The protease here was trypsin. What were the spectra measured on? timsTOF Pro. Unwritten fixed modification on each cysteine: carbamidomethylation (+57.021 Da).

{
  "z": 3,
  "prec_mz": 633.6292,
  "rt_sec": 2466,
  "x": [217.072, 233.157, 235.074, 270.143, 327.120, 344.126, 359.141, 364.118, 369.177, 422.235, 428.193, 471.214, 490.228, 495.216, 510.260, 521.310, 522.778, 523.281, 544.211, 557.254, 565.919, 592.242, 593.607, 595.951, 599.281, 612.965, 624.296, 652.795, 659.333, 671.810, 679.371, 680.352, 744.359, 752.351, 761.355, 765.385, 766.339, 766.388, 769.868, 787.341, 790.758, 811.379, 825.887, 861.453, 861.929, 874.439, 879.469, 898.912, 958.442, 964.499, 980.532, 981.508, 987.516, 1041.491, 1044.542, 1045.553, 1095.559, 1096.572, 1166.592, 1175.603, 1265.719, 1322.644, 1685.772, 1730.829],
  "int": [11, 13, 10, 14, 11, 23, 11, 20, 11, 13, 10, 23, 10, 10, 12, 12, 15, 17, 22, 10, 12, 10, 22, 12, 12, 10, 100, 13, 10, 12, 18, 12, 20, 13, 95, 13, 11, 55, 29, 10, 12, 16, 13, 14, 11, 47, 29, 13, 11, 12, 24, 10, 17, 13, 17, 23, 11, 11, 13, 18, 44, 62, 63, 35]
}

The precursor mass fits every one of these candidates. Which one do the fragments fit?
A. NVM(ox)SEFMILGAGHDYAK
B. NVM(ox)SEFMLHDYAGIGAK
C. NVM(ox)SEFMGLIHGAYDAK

The answer is C.

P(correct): 99%
Peak assignments:
  344.126 b3-NH3
  364.118 int M(ox)SE
  522.778 y10++
  523.281 y10++ 13C
  624.296 y6
  761.355 y7
  769.868 y14++
  874.439 y8
  987.516 y9
  1044.542 y10
  1175.603 y11
  1322.644 y12
  1685.772 y15